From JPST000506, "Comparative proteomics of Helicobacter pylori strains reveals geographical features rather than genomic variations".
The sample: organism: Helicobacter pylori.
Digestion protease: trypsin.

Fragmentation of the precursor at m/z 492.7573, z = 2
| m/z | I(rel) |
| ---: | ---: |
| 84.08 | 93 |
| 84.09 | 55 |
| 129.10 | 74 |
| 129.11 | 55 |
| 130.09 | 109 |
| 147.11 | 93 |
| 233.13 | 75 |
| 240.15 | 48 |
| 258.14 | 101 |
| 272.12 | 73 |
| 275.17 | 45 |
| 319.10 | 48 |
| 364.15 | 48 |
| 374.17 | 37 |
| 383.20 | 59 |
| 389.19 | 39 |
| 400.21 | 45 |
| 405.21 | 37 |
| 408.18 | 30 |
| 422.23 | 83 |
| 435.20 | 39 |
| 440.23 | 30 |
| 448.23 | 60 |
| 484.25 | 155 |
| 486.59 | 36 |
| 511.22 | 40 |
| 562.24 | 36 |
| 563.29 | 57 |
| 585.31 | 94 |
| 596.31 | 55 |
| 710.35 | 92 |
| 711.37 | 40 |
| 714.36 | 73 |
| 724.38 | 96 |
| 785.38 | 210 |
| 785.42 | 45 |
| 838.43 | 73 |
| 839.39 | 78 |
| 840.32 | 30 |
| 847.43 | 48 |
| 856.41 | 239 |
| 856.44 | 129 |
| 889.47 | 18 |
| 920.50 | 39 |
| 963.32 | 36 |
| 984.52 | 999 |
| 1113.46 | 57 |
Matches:
1. KAAEYFQK, probability 0.99
Modified residues: none
Calculated mass: 983.5076 Da
Bonds covered: 7 of 7
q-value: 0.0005
Neutral mass: 983.500 Da
Order not fixed by the main ion series: none
Fragment ions: 147.11 [y1], 585.31 [y4], 714.36 [y5], 785.38 [y6], 856.41 [y7], 400.21 [b4], 563.29 [b5], 710.35 [b6], 258.14 [y2-NH3], 405.21 [y3-NH3], 839.39 [y7-NH3], 484.25 [prec-NH3++], 272.12 [AAE internal], 364.15 [AEY internal], 84.08 [immonium K-NH3]